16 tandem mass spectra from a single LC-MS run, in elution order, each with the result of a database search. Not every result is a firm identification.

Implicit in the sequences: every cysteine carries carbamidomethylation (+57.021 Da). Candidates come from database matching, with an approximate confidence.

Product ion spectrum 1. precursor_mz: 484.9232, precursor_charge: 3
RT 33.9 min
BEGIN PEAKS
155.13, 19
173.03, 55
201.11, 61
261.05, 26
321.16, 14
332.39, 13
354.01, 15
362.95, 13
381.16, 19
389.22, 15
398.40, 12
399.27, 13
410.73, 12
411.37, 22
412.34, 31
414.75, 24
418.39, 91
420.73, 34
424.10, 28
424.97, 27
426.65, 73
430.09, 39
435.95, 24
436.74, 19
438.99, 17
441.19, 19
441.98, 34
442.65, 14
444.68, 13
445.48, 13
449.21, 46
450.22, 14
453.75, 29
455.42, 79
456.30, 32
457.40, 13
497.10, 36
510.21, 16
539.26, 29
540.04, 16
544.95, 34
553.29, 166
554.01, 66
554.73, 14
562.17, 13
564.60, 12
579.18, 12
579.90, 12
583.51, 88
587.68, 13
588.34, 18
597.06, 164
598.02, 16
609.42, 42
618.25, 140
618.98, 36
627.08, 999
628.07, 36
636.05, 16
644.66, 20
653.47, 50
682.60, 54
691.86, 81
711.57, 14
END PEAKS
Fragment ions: 261.05 is y2, 583.51 is y10++, 627.08 is y11++, 418.39 is y11+++, 691.86 is y12++, 201.11 is b2, 597.06 is b11++, 653.47 is b12++, 618.25 is y11-H2O++ or y11-NH3++
Leading candidate: AESGRIQAKNHLE (secure)
Theoretical neutral mass: 1451.7481 Da
Intensity explained: 53%
Protein: Probable heat shock protein ssa2 (ssa2, O59855)
Stretches of unproven order: G4-H11

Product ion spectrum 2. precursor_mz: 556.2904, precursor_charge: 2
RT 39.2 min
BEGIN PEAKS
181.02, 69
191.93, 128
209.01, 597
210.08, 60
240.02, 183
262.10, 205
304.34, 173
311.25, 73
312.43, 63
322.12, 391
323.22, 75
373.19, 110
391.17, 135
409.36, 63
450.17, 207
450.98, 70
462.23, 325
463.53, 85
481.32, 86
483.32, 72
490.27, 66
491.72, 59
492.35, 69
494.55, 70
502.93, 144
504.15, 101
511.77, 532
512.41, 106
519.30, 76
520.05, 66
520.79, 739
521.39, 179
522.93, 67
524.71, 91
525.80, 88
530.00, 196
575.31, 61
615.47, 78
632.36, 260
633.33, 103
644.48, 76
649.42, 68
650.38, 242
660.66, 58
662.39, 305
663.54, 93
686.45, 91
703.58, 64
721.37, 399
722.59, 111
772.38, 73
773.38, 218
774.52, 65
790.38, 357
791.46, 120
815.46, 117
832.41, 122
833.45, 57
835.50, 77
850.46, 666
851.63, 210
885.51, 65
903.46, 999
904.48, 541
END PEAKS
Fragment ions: 262.10 is y2, 391.17 is y3, 462.23 is y4, 575.31 is y5, 662.39 is y6, 790.38 is y7, 903.46 is y8, 520.79 is y9++, 209.01 is b2, 322.12 is b3, 450.17 is b4, 650.38 is b6, 721.37 is b7, 850.46 is b8, 373.19 is y3-H2O, 772.38 is y7-H2O, 773.38 is y7-NH3, 885.51 is y8-H2O, 519.30 is b5-H2O, 632.36 is b6-H2O, 832.41 is b8-H2O, 181.02 is a2, 450.98 is b4 13C, 663.54 is y6 13C, 774.52 is y7-NH3 13C, 791.46 is y7 13C, 851.63 is b8 13C, 904.48 is y8 13C
Leading candidate: AHLQSIAEKD (secure)
Theoretical neutral mass: 1110.5669 Da
Intensity explained: 67%
Protein: Probable proteasome subunit alpha type-1 (SPBC646.16, O94517)
Stretches of unproven order: K9-D10

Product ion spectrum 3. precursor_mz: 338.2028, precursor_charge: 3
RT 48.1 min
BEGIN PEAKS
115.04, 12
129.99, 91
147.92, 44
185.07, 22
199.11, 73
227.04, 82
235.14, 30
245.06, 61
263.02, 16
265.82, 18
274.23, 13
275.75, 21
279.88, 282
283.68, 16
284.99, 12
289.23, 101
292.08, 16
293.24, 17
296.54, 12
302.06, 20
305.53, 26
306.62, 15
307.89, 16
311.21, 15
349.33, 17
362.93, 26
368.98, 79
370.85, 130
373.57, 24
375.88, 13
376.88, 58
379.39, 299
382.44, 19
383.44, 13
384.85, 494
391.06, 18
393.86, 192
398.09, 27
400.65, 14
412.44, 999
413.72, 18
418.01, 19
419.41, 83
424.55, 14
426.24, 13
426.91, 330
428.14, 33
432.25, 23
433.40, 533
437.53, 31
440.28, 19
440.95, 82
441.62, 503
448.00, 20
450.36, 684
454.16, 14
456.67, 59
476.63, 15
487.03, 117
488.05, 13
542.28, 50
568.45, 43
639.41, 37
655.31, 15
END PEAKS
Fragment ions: 147.92 is y1, 245.06 is y2, 393.86 is y6++, 450.36 is y7++, 227.04 is b2, 384.85 is b6++, 433.40 is b7++, 289.23 is b7+++, 129.99 is y1-H2O, 199.11 is a2
Leading candidate: IIRKWAPE (secure)
Theoretical neutral mass: 1011.5866 Da
Intensity explained: 38%
Protein: Serine--tRNA ligase, cytoplasmic (SPAC29A4.15, O14018)
Stretches of unproven order: R3-A6

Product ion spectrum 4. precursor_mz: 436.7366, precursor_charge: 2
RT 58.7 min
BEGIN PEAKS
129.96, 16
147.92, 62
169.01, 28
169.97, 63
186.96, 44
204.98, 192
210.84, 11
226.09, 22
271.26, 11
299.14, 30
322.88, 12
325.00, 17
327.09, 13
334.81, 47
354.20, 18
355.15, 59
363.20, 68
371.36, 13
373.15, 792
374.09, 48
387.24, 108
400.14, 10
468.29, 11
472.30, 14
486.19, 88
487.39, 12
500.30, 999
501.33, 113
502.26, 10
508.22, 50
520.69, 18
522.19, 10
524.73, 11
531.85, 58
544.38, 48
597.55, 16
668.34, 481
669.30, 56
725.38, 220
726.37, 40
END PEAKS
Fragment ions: 147.92 is y1, 204.98 is y2, 373.15 is y4, 486.19 is y5, 387.24 is b3, 500.30 is b4, 299.14 is b5++, 668.34 is b6, 334.81 is b6++, 725.38 is b7, 363.20 is b7++, 186.96 is y2-H2O, 355.15 is y4-H2O, 374.09 is y4 13C, 487.39 is y5 13C, 501.33 is b4 13C, 669.30 is b6 13C, 726.37 is b7 13C
Leading candidate: RMVLPAGE (secure)
Theoretical neutral mass: 871.4586 Da
Intensity explained: 88%
Protein: Large ribosomal subunit protein eL6 (rpl6, P79071)
Stretches of unproven order: R1-V3

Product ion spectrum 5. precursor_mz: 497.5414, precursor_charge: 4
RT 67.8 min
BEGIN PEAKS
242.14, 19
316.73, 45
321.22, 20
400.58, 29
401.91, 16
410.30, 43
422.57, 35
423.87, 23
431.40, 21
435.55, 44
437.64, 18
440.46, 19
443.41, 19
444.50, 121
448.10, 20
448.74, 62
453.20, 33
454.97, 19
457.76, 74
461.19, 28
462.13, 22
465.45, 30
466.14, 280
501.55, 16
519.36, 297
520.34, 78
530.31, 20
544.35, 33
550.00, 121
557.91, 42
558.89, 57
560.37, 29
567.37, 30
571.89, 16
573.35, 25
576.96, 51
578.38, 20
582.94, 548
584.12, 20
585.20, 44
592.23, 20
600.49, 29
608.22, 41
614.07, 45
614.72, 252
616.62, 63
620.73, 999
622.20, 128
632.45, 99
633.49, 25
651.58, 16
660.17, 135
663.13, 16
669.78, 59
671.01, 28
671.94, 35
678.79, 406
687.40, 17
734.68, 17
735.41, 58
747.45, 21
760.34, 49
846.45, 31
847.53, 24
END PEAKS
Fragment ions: 519.36 is y5, 632.45 is y6, 616.62 is y12++, 660.17 is y13++, 760.34 is y15++, 582.94 is y17+++, 620.73 is y18+++, 622.20 is b13++, 678.79 is b14++, 550.00 is y16+++ or y11-H2O++, 520.34 is y5 13C, 633.49 is y6 13C
Leading candidate: GAIVKSISDSKGVLIAKTAE (secure)
Theoretical neutral mass: 1986.1361 Da
Intensity explained: 58%
Protein: NADP-specific glutamate dehydrogenase (gdh1, P78804)
Stretches of unproven order: G1-A2, V4-K5, S6-I7, D9-V13, A16-E20

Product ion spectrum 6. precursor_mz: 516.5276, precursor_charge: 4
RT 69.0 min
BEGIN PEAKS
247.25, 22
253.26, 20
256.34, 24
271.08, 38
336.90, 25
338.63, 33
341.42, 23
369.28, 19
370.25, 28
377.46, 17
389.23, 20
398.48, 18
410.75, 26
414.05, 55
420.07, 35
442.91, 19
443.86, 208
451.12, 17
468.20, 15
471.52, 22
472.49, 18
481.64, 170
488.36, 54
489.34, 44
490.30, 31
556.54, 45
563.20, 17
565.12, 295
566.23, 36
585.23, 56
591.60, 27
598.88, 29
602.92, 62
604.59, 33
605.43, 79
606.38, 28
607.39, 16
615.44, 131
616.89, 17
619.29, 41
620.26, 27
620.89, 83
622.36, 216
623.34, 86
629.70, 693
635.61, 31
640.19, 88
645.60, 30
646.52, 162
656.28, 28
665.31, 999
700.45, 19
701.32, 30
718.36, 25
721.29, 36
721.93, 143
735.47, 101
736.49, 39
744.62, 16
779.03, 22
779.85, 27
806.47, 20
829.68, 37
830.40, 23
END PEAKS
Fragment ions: 488.36 is y4, 565.12 is y9++, 629.70 is y10++, 665.31 is y11++, 443.86 is y11+++, 481.64 is y12+++, 779.03 is y13++, 829.68 is y14++, 622.36 is b5, 735.47 is b6, 806.47 is b7, 623.34 is b5 13C, 736.49 is b6 13C
Leading candidate: KYNTDIAEDLRQKIRAE (secure)
Theoretical neutral mass: 2062.0807 Da
Intensity explained: 60%
Protein: Uncharacterized protein C622.14 (SPCC622.14, O94601)
Stretches of unproven order: K1-N3, D9-K13, I14-E17

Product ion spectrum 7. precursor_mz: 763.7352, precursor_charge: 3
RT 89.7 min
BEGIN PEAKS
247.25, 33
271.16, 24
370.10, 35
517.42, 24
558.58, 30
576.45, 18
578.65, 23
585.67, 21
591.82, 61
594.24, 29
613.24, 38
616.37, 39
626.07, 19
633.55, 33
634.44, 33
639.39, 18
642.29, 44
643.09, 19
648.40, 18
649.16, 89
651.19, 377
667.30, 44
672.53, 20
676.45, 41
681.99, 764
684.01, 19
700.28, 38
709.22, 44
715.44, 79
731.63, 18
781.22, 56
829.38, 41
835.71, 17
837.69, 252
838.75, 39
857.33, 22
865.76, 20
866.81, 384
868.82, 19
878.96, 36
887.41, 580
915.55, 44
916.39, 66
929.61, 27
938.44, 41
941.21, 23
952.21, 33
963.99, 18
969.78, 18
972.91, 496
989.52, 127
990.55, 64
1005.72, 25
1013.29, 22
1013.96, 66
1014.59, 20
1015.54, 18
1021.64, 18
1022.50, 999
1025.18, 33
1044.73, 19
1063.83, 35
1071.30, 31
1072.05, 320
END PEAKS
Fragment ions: 247.25 is y2, 517.42 is y5, 616.37 is y6, 989.52 is y9, 613.24 is b5, 700.28 is b6, 651.19 is b11++, 837.69 is b14++, 887.41 is b15++, 915.55 is b16++, 972.91 is b17++, 649.16 is b17+++, 1022.50 is b18++, 1072.05 is b19++, 990.55 is y9 13C
Leading candidate: NQEKISNNKMLPYLVGNVVE (secure)
Theoretical neutral mass: 2288.1835 Da
Intensity explained: 58%
Protein: 26S proteasome regulatory subunit 6A (tbp1, O14126)
Stretches of unproven order: N1-I5, N7-L11, P12-L14

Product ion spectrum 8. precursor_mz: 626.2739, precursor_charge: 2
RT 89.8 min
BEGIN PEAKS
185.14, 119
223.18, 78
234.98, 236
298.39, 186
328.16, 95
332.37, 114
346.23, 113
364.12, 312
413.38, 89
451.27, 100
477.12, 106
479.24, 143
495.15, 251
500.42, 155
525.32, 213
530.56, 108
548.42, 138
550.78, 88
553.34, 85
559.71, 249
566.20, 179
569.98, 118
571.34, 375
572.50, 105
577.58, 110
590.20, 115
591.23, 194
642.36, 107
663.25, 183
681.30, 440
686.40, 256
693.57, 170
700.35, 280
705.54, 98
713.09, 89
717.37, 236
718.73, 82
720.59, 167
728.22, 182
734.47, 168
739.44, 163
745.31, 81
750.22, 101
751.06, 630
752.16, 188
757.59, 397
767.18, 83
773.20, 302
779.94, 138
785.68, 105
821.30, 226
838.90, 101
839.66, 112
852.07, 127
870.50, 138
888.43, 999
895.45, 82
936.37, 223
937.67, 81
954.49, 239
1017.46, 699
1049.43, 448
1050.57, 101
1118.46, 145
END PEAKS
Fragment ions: 234.98 is y2, 364.12 is y3, 495.15 is y4, 566.20 is y5, 681.30 is y6, 954.49 is y9, 185.14 is b2, 413.38 is b4, 500.42 is b5, 571.34 is b6, 686.40 is b7, 888.43 is b9, 1017.46 is b10, 1118.46 is b11, 663.25 is y6-H2O, 821.30 is y8-H2O, 936.37 is y9-H2O, 553.34 is b6-H2O, 739.44 is b8-H2O, 870.50 is b9-H2O, 572.50 is b6 13C
Leading candidate: AILDSADAMETD (secure)
Theoretical neutral mass: 1250.5336 Da
Intensity explained: 45%
Protein: Probable proteasome subunit alpha type-6 (SPAC6G10.04c, O14250)
Stretches of unproven order: A1-I2

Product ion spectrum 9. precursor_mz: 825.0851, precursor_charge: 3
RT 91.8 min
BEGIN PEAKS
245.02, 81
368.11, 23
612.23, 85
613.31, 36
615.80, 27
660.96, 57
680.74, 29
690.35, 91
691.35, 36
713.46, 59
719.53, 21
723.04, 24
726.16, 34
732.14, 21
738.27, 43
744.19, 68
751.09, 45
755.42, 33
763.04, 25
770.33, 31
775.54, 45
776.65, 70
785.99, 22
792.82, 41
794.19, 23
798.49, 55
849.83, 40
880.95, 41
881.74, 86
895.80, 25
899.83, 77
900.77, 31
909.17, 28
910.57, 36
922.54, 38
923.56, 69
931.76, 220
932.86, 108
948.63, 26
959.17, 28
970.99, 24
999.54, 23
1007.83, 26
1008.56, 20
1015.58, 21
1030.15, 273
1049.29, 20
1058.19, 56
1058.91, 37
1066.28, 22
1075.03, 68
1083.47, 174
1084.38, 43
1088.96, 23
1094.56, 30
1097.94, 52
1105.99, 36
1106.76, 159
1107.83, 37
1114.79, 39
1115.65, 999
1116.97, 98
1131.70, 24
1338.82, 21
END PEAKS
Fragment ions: 245.02 is y2, 612.23 is y6, 713.46 is y7, 1094.56 is b9, 751.09 is b12++, 880.95 is b14++, 931.76 is b15++, 1058.19 is b18++, 690.35 is b6 or y12++, 613.31 is y6 13C
Leading candidate: GVRDYVLKYKDYLM[+15.9949]TPVGNPE (probable)
Theoretical neutral mass: 2472.2359 Da
Intensity explained: 17%
Protein: Fructose-bisphosphate aldolase (fba1, P36580)
Stretches of unproven order: G1-Y9, K10-Y12, L13-M14, P16-G18, P20-E21

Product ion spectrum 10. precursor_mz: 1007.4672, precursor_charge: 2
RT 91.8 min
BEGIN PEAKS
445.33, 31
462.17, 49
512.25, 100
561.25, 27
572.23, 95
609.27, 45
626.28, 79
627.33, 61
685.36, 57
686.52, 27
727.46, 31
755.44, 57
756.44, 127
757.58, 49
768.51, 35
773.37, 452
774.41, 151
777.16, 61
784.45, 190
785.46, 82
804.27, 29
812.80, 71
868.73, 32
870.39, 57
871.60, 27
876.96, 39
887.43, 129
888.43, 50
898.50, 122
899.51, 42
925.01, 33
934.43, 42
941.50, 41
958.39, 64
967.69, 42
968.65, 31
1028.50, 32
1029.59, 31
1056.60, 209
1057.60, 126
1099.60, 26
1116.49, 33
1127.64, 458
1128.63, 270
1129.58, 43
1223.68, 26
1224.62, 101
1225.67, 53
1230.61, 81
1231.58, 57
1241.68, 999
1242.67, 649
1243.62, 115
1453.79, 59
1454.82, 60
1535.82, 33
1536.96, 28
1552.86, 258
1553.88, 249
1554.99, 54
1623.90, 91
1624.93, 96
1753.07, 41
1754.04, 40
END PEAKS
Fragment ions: 462.17 is y4, 561.25 is y5, 773.37 is y7, 887.43 is y8, 958.39 is y9, 1116.49 is y11, 1230.61 is y12, 572.23 is b5, 685.36 is b6, 784.45 is b7, 898.50 is b8, 1056.60 is b10, 1127.64 is b11, 1241.68 is b12, 1453.79 is b14, 1552.86 is b15, 1623.90 is b16, 755.44 is y7-H2O, 941.50 is y9-NH3, 1223.68 is b12-H2O, 1224.62 is b12-NH3, 1535.82 is b15-NH3, 756.44 is a7, 686.52 is b6 13C, 774.41 is y7 13C, 785.46 is b7 13C, 888.43 is y8 13C, 899.51 is b8 13C, 1057.60 is b10 13C, 1128.63 is b11 13C, 1225.67 is b12-NH3 13C, 1231.58 is y12 13C, 1242.67 is b12 13C, 1454.82 is b14 13C, 1536.96 is b15-NH3 13C, 1553.88 is b15 13C, 1624.93 is b16 13C
Leading candidate: RGWGDLVNSAANPDVAENE (secure)
Theoretical neutral mass: 2012.9188 Da
Intensity explained: 82%
Protein: Ribosome-associated protein oga1 (oga1, O42914)
Stretches of unproven order: R1-D5, S9-A10, P13-D14, E17-E19

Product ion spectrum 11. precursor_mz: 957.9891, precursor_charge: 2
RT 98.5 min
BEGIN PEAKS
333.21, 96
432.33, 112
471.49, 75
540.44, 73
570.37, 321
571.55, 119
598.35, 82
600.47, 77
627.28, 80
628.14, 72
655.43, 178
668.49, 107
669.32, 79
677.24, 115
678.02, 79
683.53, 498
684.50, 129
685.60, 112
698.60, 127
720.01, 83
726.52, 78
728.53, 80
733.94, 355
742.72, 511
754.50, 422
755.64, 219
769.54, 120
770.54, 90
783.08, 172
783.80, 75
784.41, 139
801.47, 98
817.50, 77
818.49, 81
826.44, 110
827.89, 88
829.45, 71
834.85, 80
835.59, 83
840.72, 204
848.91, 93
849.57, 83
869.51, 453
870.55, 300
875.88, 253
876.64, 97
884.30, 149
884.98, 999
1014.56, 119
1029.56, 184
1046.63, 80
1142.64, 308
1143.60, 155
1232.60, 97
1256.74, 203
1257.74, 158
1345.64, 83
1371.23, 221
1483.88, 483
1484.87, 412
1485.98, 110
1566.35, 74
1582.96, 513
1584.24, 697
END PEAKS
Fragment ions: 333.21 is y3, 432.33 is y4, 1046.63 is y9, 1232.60 is y11, 1345.64 is y12, 471.49 is b4, 570.37 is b5, 683.53 is b6, 754.50 is b7, 869.51 is b8, 1029.56 is b9, 1142.64 is b10, 1256.74 is b11, 1483.88 is b13, 742.72 is b13++, 1582.96 is b14, 655.43 is a6, 726.52 is a7, 571.55 is b5 13C, 684.50 is b6 13C, 755.64 is b7 13C, 870.55 is b8 13C, 1257.74 is b11 13C, 1484.87 is b13 13C
Leading candidate: VRQSVLADCLNNIVNAE (secure)
Theoretical neutral mass: 1913.9629 Da
Intensity explained: 50%
Protein: Small ribosomal subunit protein uS8A (rps2201, P0CT58)
Stretches of unproven order: V1-S4, N12-I13, N15-E17

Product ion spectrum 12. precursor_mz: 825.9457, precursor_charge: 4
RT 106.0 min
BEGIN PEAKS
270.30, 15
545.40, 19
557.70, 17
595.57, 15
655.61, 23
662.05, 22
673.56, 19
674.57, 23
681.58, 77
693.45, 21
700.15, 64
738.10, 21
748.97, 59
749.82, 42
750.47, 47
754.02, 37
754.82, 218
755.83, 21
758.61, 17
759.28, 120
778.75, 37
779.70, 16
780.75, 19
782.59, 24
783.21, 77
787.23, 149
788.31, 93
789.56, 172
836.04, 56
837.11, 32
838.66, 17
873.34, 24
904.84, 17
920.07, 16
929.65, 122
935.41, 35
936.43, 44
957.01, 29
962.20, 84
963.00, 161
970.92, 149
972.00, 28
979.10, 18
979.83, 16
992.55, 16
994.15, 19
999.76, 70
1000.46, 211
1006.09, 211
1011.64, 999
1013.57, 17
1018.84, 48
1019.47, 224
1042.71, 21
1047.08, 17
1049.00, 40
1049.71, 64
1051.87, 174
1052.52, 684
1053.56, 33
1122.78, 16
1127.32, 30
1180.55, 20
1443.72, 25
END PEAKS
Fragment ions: 935.41 is y8, 681.58 is y12++, 738.10 is y13++, 936.43 is y26+++, 1011.64 is y29+++, 1049.00 is y30+++, 693.45 is b15++, 970.92 is b20++, 1019.47 is b21++, 789.56 is b24+++, 1051.87 is b31+++, 1006.09 is y18-H2O++
Leading candidate: GVLPGAGTSFVKASLRLGDIPTNNFDQKLGVE (secure)
Theoretical neutral mass: 3299.7514 Da
Intensity explained: 41%
Protein: Heat shock protein 60, mitochondrial (hsp60, Q09864)
Stretches of unproven order: G1-V2, P4-A6, G7-L15, R16-D19, T22-N24, F25-V31

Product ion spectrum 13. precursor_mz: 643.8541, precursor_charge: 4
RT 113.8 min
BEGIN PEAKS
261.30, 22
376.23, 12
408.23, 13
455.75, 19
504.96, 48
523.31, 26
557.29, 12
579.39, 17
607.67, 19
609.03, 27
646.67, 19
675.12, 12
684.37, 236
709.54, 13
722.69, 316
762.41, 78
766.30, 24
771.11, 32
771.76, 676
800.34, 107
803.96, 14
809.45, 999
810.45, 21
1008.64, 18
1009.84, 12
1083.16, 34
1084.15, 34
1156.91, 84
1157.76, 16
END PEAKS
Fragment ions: 261.30 is y2, 408.23 is y3, 523.31 is y4, 1008.64 is b9, 504.96 is b9++, 609.03 is b16+++, 684.37 is b18+++, 1083.16 is b19++, 722.69 is b19+++, 1156.91 is b20++, 771.76 is b20+++, 809.45 is b21+++
Leading candidate: IGIKNHFVVPGDYNLRLLDFLE (probable)
Theoretical neutral mass: 2571.3849 Da
Intensity explained: 84%
Protein: Probable pyruvate decarboxylase Pdc101 (pdc101, Q92345)
Stretches of unproven order: I1-V9, P10-R16

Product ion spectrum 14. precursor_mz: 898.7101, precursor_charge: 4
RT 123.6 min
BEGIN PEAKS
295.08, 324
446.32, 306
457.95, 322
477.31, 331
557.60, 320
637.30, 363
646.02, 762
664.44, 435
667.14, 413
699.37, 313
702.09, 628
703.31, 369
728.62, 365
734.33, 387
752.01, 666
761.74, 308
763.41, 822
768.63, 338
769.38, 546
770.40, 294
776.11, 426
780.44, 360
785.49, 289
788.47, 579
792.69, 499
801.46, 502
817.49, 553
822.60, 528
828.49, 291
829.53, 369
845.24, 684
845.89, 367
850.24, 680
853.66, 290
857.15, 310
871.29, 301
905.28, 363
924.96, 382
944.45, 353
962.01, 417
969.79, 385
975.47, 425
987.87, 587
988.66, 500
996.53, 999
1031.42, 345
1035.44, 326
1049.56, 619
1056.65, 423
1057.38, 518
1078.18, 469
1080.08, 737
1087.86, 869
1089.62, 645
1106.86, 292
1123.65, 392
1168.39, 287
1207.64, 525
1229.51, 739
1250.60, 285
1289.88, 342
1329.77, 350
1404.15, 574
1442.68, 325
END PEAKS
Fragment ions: 446.32 is y4, 763.41 is y7
Leading candidate: VVEFPSQGKFIIVGVPGAFTPPCSSQVPGYIANE (uncertain)

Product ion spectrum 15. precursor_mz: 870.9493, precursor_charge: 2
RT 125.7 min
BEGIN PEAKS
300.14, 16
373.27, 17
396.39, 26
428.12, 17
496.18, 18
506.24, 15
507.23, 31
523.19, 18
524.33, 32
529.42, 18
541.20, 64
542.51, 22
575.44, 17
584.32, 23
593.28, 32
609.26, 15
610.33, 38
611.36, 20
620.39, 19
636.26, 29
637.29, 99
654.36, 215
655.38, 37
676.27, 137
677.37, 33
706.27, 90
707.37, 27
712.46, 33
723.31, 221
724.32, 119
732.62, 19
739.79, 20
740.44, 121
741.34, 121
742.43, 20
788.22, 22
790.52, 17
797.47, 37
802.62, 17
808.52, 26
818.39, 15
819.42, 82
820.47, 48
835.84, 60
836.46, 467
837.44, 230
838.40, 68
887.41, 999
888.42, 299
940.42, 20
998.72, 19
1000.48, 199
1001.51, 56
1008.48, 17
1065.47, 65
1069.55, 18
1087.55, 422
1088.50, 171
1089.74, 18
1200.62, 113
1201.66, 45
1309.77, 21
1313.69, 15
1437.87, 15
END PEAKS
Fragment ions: 676.27 is y6, 887.41 is y8, 1000.48 is y9, 1087.55 is y10, 1200.62 is y11, 300.14 is b3, 428.12 is b4, 541.20 is b5, 654.36 is b6, 741.34 is b7, 1065.47 is b10, 1309.77 is b12, 1069.55 is y10-H2O, 523.19 is b5-H2O, 524.33 is b5-NH3, 636.26 is b6-H2O, 637.29 is b6-NH3, 723.31 is b7-H2O, 836.46 is b8-H2O, 655.38 is b6 13C, 677.37 is y6 13C, 742.43 is b7 13C, 888.42 is y8 13C, 1001.51 is y9 13C, 1088.50 is y10 13C, 1201.66 is y11 13C
Leading candidate: NGQQIISIPNPFQGVE (secure)
Theoretical neutral mass: 1739.8842 Da
Intensity explained: 73%
Protein: Lysophospholipase 1 (plb1, P78854)
Stretches of unproven order: N1-Q3, P9-N10, P11-F12, Q13-E16

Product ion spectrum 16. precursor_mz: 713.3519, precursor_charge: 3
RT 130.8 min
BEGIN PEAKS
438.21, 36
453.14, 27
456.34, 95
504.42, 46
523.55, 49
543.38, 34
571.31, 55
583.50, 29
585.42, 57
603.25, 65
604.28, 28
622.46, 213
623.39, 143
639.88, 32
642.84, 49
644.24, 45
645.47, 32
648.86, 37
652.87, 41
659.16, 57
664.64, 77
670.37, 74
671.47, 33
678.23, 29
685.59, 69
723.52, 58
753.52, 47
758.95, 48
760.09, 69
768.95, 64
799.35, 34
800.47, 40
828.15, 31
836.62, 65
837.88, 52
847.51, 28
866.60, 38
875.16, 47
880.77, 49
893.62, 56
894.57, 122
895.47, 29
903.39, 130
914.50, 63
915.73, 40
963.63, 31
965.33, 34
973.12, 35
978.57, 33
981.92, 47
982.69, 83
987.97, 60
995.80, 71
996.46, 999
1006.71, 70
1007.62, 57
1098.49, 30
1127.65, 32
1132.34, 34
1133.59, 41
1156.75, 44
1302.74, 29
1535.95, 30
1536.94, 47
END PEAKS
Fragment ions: 603.25 is y5, 1302.74 is y12, 622.46 is b7, 723.52 is b8, 836.62 is b9, 893.62 is b10, 1006.71 is b11, 1535.95 is b16, 903.39 is b19++, 996.46 is b20++, 604.28 is y5 13C, 1007.62 is b11 13C
Leading candidate: LGAAPLVTLGLGNDQDPDGWE (probable)
Theoretical neutral mass: 2137.0328 Da
Intensity explained: 41%
Protein: Sulfite reductase [NADPH] subunit beta (sir1, Q1K9C2)
Stretches of unproven order: L1-V7, G12-D16, P17-G19

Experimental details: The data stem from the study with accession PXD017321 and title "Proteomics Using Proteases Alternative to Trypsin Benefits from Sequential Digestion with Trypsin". The biological source of the sample is Schizosaccharomyces pombe OY26. Experimental condition: strain: oy26; material: whole cell lysate; extract: in-gel digest with GluC. Cleavage enzyme: Glu-C. Instrument = LTQ Orbitrap Elite; fragmentation = CID. Fragment tolerance: 0.5 m/z.